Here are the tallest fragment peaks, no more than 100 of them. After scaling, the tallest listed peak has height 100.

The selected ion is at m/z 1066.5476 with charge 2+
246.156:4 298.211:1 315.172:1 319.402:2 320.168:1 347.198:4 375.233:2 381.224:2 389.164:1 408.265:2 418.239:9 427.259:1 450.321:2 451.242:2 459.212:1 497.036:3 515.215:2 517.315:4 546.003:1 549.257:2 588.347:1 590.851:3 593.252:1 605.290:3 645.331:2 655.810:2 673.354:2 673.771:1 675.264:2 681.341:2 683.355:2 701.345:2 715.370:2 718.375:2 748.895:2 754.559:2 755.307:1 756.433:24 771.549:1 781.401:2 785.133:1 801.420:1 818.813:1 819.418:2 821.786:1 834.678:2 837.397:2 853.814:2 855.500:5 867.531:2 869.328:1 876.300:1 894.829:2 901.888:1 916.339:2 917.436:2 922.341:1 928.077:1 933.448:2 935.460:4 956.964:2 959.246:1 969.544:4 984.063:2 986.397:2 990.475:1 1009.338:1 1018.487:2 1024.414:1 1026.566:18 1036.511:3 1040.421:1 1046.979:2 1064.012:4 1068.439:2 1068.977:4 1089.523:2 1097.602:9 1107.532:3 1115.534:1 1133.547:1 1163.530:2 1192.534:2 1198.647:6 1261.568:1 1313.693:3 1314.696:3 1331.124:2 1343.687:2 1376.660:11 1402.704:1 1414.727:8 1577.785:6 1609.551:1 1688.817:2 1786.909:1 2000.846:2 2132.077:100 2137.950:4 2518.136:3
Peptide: ALLEQYTDTAGNVPAAVATAR
P(correct): 99%
Intensity explained: 60%
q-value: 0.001
From protein: Transducer protein BasT (basT, B0R6I4)
Protein positions: 223-243
Taxon: Halobacterium salinarum
Order not shown by the fragments: A1-L3, P14-A15, A16-V17, A20-R21
Annotation:
y2 246.156
b3 298.211
y3 347.198
internal TDTA 389.164
y4 418.239
b4 427.259
y6 588.347
b6-NH3 701.345
b6 718.375
y8 756.433
b7-H2O 801.420
b7 819.418
y9 855.500
y10 969.544
y11 1026.566
y12 1097.602
y13 1198.647
b13 1376.660
y15 1414.727
y16 1577.785
y17-NH3 1688.817
prec 2132.077

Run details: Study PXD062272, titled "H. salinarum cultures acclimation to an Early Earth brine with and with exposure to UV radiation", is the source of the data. The specimen is from Halobacterium salinarum NRC-1. Experimental condition: strain: NRC-1; material: cell envelope extract; extract: cell envelope proteins, tryptic digest. Peptides were generated by digestion with trypsin. Recorded on maXis.